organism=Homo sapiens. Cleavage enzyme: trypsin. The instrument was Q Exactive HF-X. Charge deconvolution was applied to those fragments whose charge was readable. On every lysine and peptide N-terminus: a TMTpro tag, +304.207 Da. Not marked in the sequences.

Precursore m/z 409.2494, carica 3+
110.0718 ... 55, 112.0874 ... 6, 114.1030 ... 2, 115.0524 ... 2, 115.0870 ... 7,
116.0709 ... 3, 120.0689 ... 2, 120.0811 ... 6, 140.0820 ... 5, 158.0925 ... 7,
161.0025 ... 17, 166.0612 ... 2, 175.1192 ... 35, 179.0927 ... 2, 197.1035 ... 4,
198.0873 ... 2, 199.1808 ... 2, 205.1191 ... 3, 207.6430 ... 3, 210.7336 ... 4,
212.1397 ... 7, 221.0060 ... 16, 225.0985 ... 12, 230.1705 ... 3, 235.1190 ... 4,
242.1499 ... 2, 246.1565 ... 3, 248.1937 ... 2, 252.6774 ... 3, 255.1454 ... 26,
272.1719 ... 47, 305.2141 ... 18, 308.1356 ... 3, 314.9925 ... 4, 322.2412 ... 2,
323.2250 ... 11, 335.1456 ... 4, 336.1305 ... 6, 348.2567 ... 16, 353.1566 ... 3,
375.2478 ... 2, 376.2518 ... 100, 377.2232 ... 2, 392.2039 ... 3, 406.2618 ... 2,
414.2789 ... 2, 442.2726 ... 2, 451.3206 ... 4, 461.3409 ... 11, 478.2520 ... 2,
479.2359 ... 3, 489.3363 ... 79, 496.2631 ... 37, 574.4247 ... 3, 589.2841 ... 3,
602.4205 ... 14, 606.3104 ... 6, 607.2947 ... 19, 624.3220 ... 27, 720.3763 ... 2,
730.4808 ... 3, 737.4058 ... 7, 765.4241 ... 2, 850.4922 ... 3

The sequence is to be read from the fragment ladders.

With m/z 409.2494 and charge 3+, the precursor has a neutral mass of 1224.726 Da.

y-ion series, C-terminus onward, starting at 19.018 (water plus a proton):
y1 175.1192: +156.1014 = R
y2 272.1719: +97.0527 = P
y4 496.2631: +224.0912 = a gap consistent with H + S
y5 624.3220: +128.0589 = Q
y6 737.4058: +113.0838 = L/I
y7 850.4922: +113.0864 = L/I
Last y ion to whole peptide (MH+): 375.24 = A with the terminal +304.21

The b-ion series, read from the N-terminus, with a start of 1.007 (one proton):
b1 376.2518: +375.2445 = A with the terminal +304.21
b2 489.3363: +113.0845 = L/I
b3 602.4205: +113.0842 = L/I
b4 730.4808: +128.0603 = Q

These steps get as far as ALLQ[224.0912]PR, leaving the gaps open. L = Leu or Ile.

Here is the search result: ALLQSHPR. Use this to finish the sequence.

The gap of 224.0912 is SH, calculated 224.091.
Peptide mass: 1224.726 Da (calculated).

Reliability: 0.99
Annotated peaks:
110.0718: H immonium
112.0874: R-NH3 immonium
158.0925: y1-NH3
175.1192: y1
197.1035: int. SH-CO
205.1191: y3++
225.0985: int. SH
235.1190: int. HP
242.1499: int. LQ
255.1454: y2-NH3
272.1719: y2
305.2141: whole tag
335.1456: int. QSH-H2O
348.2567: a1
353.1566: int. QSH
376.2518: b1
392.2039: y3-NH3
461.3409: a2
478.2520: y4-H2O
479.2359: y4-NH3
489.3363: b2
496.2631: y4
574.4247: a3
602.4205: b3
606.3104: y5-H2O
607.2947: y5-NH3
624.3220: y5
720.3763: y6-NH3
730.4808: b4
737.4058: y6
850.4922: y7